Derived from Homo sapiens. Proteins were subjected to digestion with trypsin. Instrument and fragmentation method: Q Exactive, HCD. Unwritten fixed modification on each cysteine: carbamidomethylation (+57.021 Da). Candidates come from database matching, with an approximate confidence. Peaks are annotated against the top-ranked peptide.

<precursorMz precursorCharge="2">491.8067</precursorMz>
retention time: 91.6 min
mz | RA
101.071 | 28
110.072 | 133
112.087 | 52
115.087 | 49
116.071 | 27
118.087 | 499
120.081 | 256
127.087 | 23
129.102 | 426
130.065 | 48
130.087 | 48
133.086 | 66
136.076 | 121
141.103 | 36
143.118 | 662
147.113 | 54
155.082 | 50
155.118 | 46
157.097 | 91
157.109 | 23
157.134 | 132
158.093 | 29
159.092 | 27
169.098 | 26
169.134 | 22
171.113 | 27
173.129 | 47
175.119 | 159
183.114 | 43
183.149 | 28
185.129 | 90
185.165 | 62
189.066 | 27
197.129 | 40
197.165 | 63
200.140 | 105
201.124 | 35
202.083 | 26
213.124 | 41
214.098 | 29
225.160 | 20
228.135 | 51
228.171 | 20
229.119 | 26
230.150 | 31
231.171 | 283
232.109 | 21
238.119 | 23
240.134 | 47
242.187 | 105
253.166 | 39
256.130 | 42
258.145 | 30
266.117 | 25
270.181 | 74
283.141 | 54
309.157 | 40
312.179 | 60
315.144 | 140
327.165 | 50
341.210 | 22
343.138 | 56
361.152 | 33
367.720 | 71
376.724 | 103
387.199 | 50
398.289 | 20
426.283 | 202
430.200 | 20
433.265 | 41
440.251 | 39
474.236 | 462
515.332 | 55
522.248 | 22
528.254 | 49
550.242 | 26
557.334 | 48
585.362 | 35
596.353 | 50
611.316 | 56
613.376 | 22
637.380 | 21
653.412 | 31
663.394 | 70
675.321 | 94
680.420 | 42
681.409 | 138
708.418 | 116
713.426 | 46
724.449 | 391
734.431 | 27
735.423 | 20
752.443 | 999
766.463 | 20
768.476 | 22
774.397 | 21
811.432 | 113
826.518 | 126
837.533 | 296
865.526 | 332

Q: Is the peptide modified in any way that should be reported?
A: No, nothing to report.

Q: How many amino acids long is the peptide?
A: Residues: 10.

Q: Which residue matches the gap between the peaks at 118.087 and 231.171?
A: The observed gap, 113.084, agrees with the residue mass of leucine or isoleucine (L/I), 113.084.

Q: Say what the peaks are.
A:
m/z 118.087: y1+ +V
m/z 231.171: y2+ +L
m/z 557.334: y6+
m/z 713.426: y7+ +R
m/z 826.518: y8+ +L
m/z 157.097: b2+ +GV
m/z 270.181: b3+ +L
m/z 426.283: b4+ +R
m/z 681.409: b7+ +PGT
m/z 341.210: b7++
m/z 752.443: b8+ +A
m/z 376.724: b8++
m/z 865.526: b9+ +L
m/z 433.265: b9++
m/z 253.166: b5-H2O++
m/z 663.394: b7-H2O+
m/z 734.431: b8-H2O+
m/z 735.423: b8-NH3+
m/z 367.720: b8-H2O++
m/z 129.102: a2+
m/z 242.187: a3+
m/z 398.289: a4+
m/z 653.412: a7+
m/z 724.449: a8+
m/z 837.533: a9+
m/z 127.087: int. PG-CO
m/z 155.082: int. PG
m/z 157.134: int. AL-CO
m/z 185.129: int. AL
m/z 238.119: int. PGT-H2O
m/z 256.130: int. PGT
m/z 327.165: int. PGTA
m/z 440.251: int. PGTAL
m/z 112.087: imm R-NH3

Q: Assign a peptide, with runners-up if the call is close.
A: GVLRPGTALV
ID confidence: confident

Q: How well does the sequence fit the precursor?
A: We calculate m/z 491.8058, so the error is +1.8 ppm.

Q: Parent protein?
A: Epiplakin (EPPK1, P58107), residues 2252 to 2261.